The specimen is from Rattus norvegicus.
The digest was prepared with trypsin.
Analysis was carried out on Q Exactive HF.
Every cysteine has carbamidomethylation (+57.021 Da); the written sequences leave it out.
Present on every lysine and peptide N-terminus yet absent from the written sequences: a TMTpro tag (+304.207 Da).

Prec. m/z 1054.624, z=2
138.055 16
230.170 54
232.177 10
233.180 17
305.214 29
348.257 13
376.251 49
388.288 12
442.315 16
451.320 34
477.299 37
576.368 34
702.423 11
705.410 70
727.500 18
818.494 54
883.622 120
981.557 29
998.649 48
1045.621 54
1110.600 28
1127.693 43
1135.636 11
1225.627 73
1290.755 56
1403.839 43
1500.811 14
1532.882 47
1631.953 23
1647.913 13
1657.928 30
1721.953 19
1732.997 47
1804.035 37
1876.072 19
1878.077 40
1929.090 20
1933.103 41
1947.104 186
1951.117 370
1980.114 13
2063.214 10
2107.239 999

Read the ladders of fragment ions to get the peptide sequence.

The 2+ precursor at m/z 1054.624 corresponds to a neutral mass of 2107.233 Da.

With water plus a proton (19.018) as the starting point, the y ladder from the C-terminus reads:
y1 451.320: +432.302 = K(+304.21)
y2 883.622: +432.302 = K(+304.21)
y3 998.649: +115.027 = D
y4 1127.693: +129.044 = E
y5 1290.755: +163.062 = Y
y6 1403.839: +113.084 = L/I
y7 1532.882: +129.043 = E
y8 1631.953: +99.071 = V
y9 1732.997: +101.044 = T
Taking the last y ion from MH+ leaves 375.24 = A with the terminal +304.21

In the b series, reading runs from the N-terminus and begins at a proton (1.007):
b1 376.251: +375.244 = A with the terminal +304.21
b2 477.299: +101.048 = T
b3 576.368: +99.069 = V
b4 705.410: +129.042 = E
b5 818.494: +113.084 = L/I
b6 981.557: +163.063 = Y
b7 1110.600: +129.043 = E
b8 1225.627: +115.027 = D
b9 1657.928: +432.301 = K(+304.21)
From the last b ion to the whole peptide (MH+ - H2O): 432.30 = K(+304.21)

Peptide match ATVELYEDKK; calc. mass 2107.235 Da. Caveat: nothing in these steps tells L from I.

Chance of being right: 0.99
Marked peaks: 305.214 -> tag ion, 348.257 -> a1+, 376.251 -> b1+, 451.320 -> y1+, 477.299 -> b2+, 576.368 -> b3+, 702.423 -> y6++, 705.410 -> b4+, 818.494 -> b5+, 883.622 -> y2+, 981.557 -> b6+, 998.649 -> y3+, 1045.621 -> precursor-H2O++, 1110.600 -> b7+, 1127.693 -> y4+, 1225.627 -> b8+, 1290.755 -> y5+, 1403.839 -> y6+, 1532.882 -> y7+, 1631.953 -> y8+, 1657.928 -> b9+, 1732.997 -> y9+